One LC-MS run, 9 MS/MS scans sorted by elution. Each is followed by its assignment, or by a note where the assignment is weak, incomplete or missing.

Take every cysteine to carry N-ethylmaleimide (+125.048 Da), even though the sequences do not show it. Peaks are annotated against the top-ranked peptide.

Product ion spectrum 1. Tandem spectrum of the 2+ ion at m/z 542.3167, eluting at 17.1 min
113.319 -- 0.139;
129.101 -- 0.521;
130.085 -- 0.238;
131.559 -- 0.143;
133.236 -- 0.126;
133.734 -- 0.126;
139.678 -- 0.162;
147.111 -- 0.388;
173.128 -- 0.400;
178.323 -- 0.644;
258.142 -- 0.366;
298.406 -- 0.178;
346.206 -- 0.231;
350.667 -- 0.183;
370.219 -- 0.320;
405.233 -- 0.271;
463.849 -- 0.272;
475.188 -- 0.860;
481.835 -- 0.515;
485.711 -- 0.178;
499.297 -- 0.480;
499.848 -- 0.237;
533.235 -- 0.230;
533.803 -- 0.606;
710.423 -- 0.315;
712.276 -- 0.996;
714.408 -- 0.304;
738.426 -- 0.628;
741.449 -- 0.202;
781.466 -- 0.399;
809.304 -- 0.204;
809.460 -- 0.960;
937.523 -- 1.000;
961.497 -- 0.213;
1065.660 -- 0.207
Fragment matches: y1-H2O = 129.101, y1-NH3 = 130.085, y1 = 147.111, y2-NH3 = 258.142, y3 = 346.206, b3 = 370.219, b8 2+ = 405.233, parent-NH3 2+ = 533.803, a7 = 710.423, y7 = 714.408, b7 = 738.426, a8 = 781.466, b8 = 809.460, b9 = 937.523
Peptide matches:
1. VNRPASLAQK (prob. 90%)
PTMs: none
Error: -0.7 ppm
Share of listed intensity explained: 49%
Bonds covered: 4 of 9
Precursor neutral mass: 1082.619 Da
Residues whose order the peaks leave open: V1-R3, P4-L7

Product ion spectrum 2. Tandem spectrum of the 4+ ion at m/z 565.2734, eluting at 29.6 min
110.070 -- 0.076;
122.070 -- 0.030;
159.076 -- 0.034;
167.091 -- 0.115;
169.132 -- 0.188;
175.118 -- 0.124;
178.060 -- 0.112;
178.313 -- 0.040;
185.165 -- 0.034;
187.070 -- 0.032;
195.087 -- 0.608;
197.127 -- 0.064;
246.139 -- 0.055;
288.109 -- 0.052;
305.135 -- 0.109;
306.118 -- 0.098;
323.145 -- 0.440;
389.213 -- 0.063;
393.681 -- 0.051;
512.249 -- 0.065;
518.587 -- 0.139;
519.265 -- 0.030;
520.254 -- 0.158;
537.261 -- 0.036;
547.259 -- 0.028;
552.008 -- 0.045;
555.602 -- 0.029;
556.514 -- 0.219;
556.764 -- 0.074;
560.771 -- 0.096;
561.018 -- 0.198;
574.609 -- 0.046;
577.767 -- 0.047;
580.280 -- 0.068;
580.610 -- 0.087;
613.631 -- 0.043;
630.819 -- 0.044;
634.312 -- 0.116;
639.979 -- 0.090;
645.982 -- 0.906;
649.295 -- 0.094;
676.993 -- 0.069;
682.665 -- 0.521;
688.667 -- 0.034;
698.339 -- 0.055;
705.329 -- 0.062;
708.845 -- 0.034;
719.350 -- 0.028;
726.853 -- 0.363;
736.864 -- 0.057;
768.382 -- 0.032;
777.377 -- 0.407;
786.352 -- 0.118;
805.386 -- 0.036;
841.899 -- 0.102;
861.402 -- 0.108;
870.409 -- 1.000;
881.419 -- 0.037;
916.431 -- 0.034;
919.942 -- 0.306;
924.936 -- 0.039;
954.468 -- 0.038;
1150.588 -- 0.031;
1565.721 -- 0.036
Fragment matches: Imm-H = 110.070, internal-TG = 159.076, a2 = 167.091, internal-PV-CO = 169.132, y1 = 175.118, internal-GE = 187.070, b2 = 195.087, internal-PV = 197.127, b3-H2O = 305.135, b3-NH3 = 306.118, b3 = 323.145, y3 = 389.213, y6 2+ = 393.681, y13 3+ = 518.587, b5 = 519.265, y4 = 520.254, b15 3+ = 537.261, parent-H2O 4+ = 560.771, parent-NH3 4+ = 561.018, y9 2+ = 577.767, b16 3+ = 580.280, y15 3+ = 580.610, y16 3+ = 613.631, b12 2+ = 630.819, y10 2+ = 634.312, y17 3+ = 645.982, y5 = 649.295, y18 3+ = 688.667, y11 2+ = 698.339, b7 = 705.329, y12 2+ = 726.853, b14 2+ = 736.864, y13 2+ = 777.377, y6 = 786.352, b15 2+ = 805.386, y14 2+ = 841.899, b16-NH3 2+ = 861.402, y15 2+ = 870.409, y16 2+ = 919.942
Peptide matches:
1. GHQPVGETGQIRPDHEMVDR (prob. 99%)
PTMs: none
Error: -0.6 ppm
Share of listed intensity explained: 79%
Bonds covered: 16 of 19
Precursor neutral mass: 2257.064 Da
Residues whose order the peaks leave open: G1-H2, P13-D14, V18-D19

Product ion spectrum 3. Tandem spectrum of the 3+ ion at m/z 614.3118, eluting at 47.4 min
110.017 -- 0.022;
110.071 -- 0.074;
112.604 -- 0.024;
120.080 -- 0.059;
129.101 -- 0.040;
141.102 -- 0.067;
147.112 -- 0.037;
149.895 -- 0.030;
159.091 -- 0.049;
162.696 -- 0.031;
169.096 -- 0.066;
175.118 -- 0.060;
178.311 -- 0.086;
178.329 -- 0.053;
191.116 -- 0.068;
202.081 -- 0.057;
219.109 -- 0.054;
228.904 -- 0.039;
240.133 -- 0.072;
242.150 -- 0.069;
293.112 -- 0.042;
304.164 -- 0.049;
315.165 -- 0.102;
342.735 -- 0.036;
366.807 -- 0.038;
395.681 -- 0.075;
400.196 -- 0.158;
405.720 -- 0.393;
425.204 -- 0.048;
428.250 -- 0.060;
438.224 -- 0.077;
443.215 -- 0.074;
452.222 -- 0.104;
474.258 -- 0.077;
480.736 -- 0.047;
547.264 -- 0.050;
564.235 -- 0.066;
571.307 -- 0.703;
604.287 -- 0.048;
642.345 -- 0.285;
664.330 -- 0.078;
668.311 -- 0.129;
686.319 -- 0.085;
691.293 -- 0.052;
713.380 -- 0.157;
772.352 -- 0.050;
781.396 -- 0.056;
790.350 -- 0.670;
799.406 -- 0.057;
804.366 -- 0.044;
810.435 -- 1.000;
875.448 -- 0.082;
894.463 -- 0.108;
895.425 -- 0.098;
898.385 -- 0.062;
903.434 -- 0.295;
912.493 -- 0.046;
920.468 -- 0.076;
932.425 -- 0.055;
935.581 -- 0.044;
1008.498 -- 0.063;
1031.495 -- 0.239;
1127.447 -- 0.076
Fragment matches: Imm-H = 110.071, Imm-F = 120.080, y1-H2O = 129.101, internal-PA-CO = 141.102, y1 = 147.112, internal-PA = 169.096, internal-PAA = 240.133, internal-LQ = 242.150, b7 2+ = 395.681, b3 = 400.196, y8 2+ = 405.720, internal-PPTE = 425.204, b8-H2O 2+ = 443.215, b8 2+ = 452.222, y4 = 474.258, b4 = 547.264, y5 = 571.307, b5 = 604.287, y6 = 642.345, y7 = 713.380, b7 = 790.350, y8 = 810.435, b8 = 903.434, b9 = 1031.495
Peptide matches:
1. VYHFGGELQPAAPPTEK (prob. 99%)
PTMs: none
Error: -1.1 ppm
Share of listed intensity explained: 67%
Bonds covered: 11 of 16
Precursor neutral mass: 1839.914 Da
Residues whose order the peaks leave open: V1-H3, G6-E7, P14-E16

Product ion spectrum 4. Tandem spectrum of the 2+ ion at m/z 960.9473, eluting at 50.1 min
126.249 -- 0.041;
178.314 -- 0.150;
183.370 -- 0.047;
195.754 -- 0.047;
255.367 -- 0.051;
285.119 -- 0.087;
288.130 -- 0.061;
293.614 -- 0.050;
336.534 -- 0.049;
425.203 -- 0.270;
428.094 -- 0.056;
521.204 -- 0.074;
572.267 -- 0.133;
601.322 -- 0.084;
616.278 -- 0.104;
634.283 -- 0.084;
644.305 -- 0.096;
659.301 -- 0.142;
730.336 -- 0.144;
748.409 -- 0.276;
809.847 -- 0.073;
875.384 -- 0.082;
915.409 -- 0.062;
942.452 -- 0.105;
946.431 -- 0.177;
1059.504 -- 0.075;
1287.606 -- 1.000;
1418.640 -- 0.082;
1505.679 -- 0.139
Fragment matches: b7-H2O = 616.278, b7 = 634.283, y13 2+ = 644.305, y9 = 875.384, y10 = 946.431, y11 = 1059.504, y13 = 1287.606, y14 = 1418.640, y15 = 1505.679
Peptide matches:
1. ISGSASMPMIANSEAAGGNR (prob. 90%)
PTMs: none
Error: -1.5 ppm
Share of listed intensity explained: 48%
Bonds covered: 6 of 19
Protein match: BY PROTMAP: gi|647401296|emb|CDR47433.1| RHTO0S14e03642g1_1 [Rhodosporidium toruloides] (FGENESH: predicted gene_2.649, A0A0K3C7E0)
Organism: Rhodotorula toruloides
Precursor neutral mass: 1919.880 Da
Residues whose order the peaks leave open: I1-A5, P8-M9, N12-R20

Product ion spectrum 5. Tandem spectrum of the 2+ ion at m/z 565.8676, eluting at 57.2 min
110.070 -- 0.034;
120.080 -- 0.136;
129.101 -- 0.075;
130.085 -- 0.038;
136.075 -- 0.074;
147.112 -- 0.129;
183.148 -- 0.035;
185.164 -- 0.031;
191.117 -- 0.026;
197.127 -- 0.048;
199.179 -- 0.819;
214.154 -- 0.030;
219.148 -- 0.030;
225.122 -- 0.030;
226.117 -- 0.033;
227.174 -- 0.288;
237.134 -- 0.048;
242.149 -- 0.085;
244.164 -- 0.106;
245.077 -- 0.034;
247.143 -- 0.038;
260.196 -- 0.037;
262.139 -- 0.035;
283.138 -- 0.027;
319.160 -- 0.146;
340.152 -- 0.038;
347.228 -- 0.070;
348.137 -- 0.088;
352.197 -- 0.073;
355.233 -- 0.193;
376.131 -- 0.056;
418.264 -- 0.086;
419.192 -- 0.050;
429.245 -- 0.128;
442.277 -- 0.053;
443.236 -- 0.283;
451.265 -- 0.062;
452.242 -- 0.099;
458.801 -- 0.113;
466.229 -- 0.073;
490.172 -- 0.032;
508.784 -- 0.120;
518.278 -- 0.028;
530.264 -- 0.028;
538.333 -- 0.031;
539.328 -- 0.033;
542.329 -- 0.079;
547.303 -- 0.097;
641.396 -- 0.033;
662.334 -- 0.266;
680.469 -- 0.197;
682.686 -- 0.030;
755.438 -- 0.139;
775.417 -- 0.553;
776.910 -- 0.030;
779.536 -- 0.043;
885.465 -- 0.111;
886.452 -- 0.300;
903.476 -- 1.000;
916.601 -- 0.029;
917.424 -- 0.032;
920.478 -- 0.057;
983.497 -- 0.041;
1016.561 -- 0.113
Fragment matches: Imm-H = 110.070, y1-H2O = 129.101, y1-NH3 = 130.085, y1 = 147.112, b2-H2O = 197.127, y2 = 244.164, b3 = 352.197, b4 = 451.265, y8 2+ = 458.801, y6 = 680.469, y7 = 779.536, y8 = 916.601
Peptide matches:
1. LTHVPIILPK (prob. 90%)
PTMs: none
Error: -1.5 ppm
Share of listed intensity explained: 13%
Bonds covered: 5 of 9
Protein match: FGENESH: predicted gene_8.410 protein (FGENESH: predicted gene_8.410, A0A0K3CG45)
Organism: Rhodotorula toruloides
Precursor neutral mass: 1129.721 Da
Residues whose order the peaks leave open: L1-T2, P5-L8
Looks chimeric with: FCNVLPGGAK [z=2] - b2 = 376.131, y5 = 429.245, b3 = 490.172, y6 = 542.329, y7 = 641.396, y8 = 755.438, y9 = 983.497

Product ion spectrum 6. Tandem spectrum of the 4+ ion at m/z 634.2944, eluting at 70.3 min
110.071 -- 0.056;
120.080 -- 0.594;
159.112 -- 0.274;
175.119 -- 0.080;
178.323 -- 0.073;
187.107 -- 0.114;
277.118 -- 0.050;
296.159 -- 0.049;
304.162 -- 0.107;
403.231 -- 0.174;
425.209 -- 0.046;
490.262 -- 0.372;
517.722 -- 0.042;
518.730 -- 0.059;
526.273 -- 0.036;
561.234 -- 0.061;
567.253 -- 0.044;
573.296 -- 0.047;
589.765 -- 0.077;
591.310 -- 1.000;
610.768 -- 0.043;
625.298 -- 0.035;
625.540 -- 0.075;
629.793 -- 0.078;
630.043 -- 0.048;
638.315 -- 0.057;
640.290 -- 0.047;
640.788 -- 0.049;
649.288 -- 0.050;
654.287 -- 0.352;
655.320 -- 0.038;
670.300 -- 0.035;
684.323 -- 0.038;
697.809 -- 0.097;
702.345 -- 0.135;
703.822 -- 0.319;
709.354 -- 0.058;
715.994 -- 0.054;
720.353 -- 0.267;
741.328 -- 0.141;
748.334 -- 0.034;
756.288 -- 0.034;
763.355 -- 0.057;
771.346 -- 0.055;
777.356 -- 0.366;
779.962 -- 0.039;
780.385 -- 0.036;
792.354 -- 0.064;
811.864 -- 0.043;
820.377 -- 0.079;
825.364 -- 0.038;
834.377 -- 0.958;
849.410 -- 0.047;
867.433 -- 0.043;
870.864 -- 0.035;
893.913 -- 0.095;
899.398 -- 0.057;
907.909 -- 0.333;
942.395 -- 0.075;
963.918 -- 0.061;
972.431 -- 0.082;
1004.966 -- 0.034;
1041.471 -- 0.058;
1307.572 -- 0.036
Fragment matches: Imm-H = 110.071, Imm-F = 120.080, a2 = 159.112, y1 = 175.119, b2 = 187.107, internal-FE = 277.118, y5 2+ = 296.159, y2 = 304.162, y3 = 403.231, y7-H2O 2+ = 425.209, y4 = 490.262, y5-H2O = 573.296, b11 2+ = 589.765, y5 = 591.310, parent-H2O 4+ = 629.793, parent-NH3 4+ = 630.043, b12 2+ = 654.287, b6 = 655.320, y6-H2O = 702.345, b13 2+ = 703.822, y6 = 720.353, b14 2+ = 777.356, b15-H2O 2+ = 825.364, b15 2+ = 834.377, y7-H2O = 849.410, b16-NH3 2+ = 899.398, b16 2+ = 907.909, b9 = 942.395, b17-NH3 2+ = 963.918, b17 2+ = 972.431, b10 = 1041.471, b12 = 1307.572
Peptide matches:
1. SVSPHFGDDVHEVFNFETSVER (prob. 99%)
PTMs: none
Error: -1.0 ppm
Share of listed intensity explained: 79%
Bonds covered: 15 of 21
Precursor neutral mass: 2533.148 Da
Residues whose order the peaks leave open: S1-V2, S3-F6, G7-D9

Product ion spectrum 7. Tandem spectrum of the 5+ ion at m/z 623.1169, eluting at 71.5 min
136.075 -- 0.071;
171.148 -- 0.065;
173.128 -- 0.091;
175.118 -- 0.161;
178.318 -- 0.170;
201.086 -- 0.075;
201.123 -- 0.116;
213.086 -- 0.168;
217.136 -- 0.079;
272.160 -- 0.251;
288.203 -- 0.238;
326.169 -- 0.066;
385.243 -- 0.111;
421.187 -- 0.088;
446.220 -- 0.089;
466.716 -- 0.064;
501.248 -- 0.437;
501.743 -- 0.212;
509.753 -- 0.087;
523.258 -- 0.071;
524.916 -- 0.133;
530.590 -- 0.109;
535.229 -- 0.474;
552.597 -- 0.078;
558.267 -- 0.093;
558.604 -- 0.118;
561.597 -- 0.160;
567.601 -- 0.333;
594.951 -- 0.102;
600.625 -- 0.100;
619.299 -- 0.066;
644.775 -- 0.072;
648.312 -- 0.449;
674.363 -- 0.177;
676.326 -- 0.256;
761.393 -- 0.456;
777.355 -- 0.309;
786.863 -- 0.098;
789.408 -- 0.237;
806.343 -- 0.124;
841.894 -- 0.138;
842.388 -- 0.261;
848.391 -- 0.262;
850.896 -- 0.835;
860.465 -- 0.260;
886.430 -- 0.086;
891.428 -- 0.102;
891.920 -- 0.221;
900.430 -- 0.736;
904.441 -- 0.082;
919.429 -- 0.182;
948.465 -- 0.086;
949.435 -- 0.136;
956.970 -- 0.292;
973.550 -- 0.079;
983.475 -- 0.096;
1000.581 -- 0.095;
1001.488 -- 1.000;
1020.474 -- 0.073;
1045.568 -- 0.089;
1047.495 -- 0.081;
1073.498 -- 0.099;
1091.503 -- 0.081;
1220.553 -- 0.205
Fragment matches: y1 = 175.118, internal-PD = 213.086, internal-LGT = 272.160, y2 = 288.203, internal-DPL = 326.169, y9 2+ = 501.248, b15 3+ = 524.916, b16 3+ = 567.601, b17 3+ = 600.625, y5 = 619.299, b12-NH3 2+ = 644.775, y6 = 676.326, b15 2+ = 786.863, y7 = 789.408, b16-H2O 2+ = 841.894, b16-NH3 2+ = 842.388, b16 2+ = 850.896, y8-H2O = 886.430, b17-H2O 2+ = 891.428, b17-NH3 2+ = 891.920, b17 2+ = 900.430, y8 = 904.441, b18-NH3 2+ = 948.465, b18 2+ = 956.970, y9-H2O = 983.475, y9 = 1001.488
Peptide matches:
1. QEQAHPHGAHPDPLGQVIVVPDLGTDDLR (prob. 90%)
PTMs: none
Error: -1.7 ppm
Share of listed intensity explained: 54%
Bonds covered: 11 of 28
Precursor neutral mass: 3110.548 Da
Residues whose order the peaks leave open: Q1-G15, T25-D27

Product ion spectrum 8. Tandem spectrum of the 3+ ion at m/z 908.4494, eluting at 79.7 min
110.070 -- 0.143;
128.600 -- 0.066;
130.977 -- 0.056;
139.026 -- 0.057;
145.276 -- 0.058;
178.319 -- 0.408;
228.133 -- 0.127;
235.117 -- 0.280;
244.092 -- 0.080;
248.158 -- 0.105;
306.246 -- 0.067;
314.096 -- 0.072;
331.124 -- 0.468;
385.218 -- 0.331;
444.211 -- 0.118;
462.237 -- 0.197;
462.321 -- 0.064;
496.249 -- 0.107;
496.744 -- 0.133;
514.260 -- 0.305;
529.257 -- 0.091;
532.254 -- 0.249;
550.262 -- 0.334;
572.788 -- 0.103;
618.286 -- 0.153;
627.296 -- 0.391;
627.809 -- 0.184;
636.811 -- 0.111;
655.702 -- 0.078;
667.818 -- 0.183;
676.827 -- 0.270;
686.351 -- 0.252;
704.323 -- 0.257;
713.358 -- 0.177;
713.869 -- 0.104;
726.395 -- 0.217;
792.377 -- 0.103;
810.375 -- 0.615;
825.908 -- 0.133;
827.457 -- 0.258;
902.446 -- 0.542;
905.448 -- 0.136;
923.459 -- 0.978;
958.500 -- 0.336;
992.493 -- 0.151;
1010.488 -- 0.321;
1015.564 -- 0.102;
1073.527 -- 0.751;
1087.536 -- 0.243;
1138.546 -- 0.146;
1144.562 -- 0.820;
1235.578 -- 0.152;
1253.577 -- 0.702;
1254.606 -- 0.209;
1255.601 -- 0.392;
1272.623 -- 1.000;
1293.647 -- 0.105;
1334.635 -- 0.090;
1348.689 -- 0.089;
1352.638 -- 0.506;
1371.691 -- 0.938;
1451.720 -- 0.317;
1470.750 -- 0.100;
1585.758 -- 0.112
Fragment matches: Imm-H = 110.070, internal-VQ = 228.133, b2 = 235.117, internal-QD = 244.092, y2 = 248.158, internal-SQD = 331.124, y3 = 385.218, internal-LSQD = 444.211, b8 2+ = 462.237, y4-H2O = 496.249, b9-H2O 2+ = 496.744, y4 = 514.260, b5-H2O = 532.254, b5 = 550.262, y10 2+ = 572.788, b11-H2O 2+ = 618.286, b11 2+ = 627.296, y11-H2O 2+ = 627.809, y11 2+ = 636.811, b12-H2O 2+ = 667.818, b12 2+ = 676.827, y12 2+ = 686.351, internal-PYLSQD = 704.323, b7-H2O = 792.377, b7 = 810.375, b15 2+ = 825.908, y7 = 827.457, parent-H2O 3+ = 902.446, b8-H2O = 905.448, b8 = 923.459, y8 = 958.500, b9-H2O = 992.493, b9 = 1010.488, y9 = 1073.527, y19 2+ = 1087.536, b10 = 1138.546, y10 = 1144.562, b11-H2O = 1235.578, b11 = 1253.577, y11-H2O = 1254.606, y11-NH3 = 1255.601, y11 = 1272.623, y23 2+ = 1293.647, b12-H2O = 1334.635, b12 = 1352.638, y12 = 1371.691, b13 = 1451.720, y13 = 1470.750, y14 = 1585.758
Peptide matches:
1. HPDSLPYLSQDVVQADMTVIEHTK (prob. 65%)
2. HPDSLPYLSQDVVQADMTVLEHTK (prob. 35%)
These differ only by I and L, which have the same mass.
Precursor neutral mass: 2722.326 Da

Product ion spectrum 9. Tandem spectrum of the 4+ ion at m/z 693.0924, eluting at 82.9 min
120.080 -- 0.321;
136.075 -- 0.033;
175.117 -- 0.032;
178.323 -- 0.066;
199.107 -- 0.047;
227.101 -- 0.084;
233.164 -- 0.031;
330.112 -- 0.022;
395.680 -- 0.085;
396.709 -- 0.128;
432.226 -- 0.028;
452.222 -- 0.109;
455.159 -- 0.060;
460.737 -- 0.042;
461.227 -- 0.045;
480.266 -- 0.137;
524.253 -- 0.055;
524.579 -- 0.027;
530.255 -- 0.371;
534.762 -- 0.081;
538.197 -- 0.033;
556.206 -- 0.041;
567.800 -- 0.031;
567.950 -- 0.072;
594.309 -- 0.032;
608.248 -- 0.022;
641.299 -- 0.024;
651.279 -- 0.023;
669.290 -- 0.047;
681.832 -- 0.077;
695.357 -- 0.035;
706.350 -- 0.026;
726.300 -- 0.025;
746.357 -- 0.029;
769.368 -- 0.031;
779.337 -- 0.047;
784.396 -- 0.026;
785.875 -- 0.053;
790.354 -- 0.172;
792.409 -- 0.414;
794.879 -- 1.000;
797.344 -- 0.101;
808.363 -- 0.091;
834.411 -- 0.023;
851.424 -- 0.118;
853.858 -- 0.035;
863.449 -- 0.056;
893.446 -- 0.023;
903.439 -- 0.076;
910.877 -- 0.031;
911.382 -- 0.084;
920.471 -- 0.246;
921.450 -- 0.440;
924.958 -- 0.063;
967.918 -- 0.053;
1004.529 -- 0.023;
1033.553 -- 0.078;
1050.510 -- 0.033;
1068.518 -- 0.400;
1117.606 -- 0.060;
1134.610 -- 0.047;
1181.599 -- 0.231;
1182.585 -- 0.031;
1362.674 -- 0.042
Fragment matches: Imm-F = 120.080, y1 = 175.117, internal-PT = 199.107, internal-PE = 227.101, internal-CT = 330.112, b7-H2O 2+ = 395.680, y7 2+ = 396.709, y8 2+ = 432.226, b8-H2O 2+ = 452.222, internal-PEC = 455.159, y9 2+ = 460.737, b8 2+ = 461.227, y4 = 480.266, y14 3+ = 530.255, b9 2+ = 534.762, internal-PECT = 556.206, y11 2+ = 567.800, y15 3+ = 567.950, y5 = 594.309, b5 = 608.248, internal-PECTL = 669.290, y12 2+ = 681.832, y6 = 695.357, y13 2+ = 746.357, y14-H2O 2+ = 785.875, b7-H2O = 790.354, y7 = 792.409, y14 2+ = 794.879, b7 = 808.363, y15 2+ = 851.424, y8 = 863.449, b8-H2O = 903.439, y9 = 920.471, b8 = 921.450, y16 2+ = 924.958, y10 = 1033.553, b9-H2O = 1050.510, b9 = 1068.518, b10-CH4SO = 1117.606, y11 = 1134.610, b10 = 1181.599
Peptide matches:
1. HPM[Oxidation]PELSLFLPECTLGAPTNPHAR (prob. 99%)
PTMs: oxidation on M3
Error: -0.3 ppm
Share of listed intensity explained: 86%
Bonds covered: 16 of 23
Precursor neutral mass: 2768.340 Da
Residues whose order the peaks leave open: H1-E5, L6-S7, P21-A23

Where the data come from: Organisms in this study: Yarrowia lipolytica and Rhodotorula toruloides. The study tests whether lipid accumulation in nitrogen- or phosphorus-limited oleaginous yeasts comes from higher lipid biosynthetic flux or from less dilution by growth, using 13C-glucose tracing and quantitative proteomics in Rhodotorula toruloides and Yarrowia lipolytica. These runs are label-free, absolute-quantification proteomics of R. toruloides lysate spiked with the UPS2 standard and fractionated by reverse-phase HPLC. Experimental condition: strain: IFO0880; material: cells; method: label-free data-dependent acquisition, Orbitrap Fusion Lumos. Cleaved with trypsin. Fragmentation by HCD.